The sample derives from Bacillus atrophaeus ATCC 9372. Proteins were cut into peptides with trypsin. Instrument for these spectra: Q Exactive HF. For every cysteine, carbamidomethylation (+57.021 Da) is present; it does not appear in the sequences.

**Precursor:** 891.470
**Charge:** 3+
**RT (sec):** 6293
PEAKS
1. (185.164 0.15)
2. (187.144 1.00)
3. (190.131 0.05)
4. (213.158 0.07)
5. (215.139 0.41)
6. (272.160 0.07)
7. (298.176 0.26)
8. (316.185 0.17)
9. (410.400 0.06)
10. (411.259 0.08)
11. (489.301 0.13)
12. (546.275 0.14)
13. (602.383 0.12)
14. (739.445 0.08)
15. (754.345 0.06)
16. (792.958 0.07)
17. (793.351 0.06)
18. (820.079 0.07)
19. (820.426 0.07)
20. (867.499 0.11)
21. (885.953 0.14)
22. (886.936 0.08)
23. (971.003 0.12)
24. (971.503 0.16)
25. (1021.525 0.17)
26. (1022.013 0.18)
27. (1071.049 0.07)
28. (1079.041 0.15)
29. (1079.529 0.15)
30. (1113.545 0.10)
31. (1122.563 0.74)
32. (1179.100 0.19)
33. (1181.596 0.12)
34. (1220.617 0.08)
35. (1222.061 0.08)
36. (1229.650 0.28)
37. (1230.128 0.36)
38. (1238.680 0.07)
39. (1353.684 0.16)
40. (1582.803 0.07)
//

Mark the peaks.
a2 = 187.144 | y21^2+ = 1122.563 | b2 = 215.139 | b3-18 = 298.176 | y22^2+ = 1179.100 | y19^2+ = 1021.525 | b3 = 316.185 | y12 = 1353.684 | y18^2+ isotope = 971.503 | y20^2+ = 1079.041 | y16^2+ = 885.953 | y5 = 489.301 | y6 = 602.383 | y18^2+ = 971.003 | y8 = 867.499 | y21-18^2+ = 1113.545 | y23-18^2+ = 1220.617 | b4-18 = 411.259 | y7 = 739.445 | internal TGI = 272.160 | y11 = 1238.680 | y23^3+ = 820.079

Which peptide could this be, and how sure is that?
TLTISDTGIGMTKDELEQHLGTIAK
Est. probability: 99%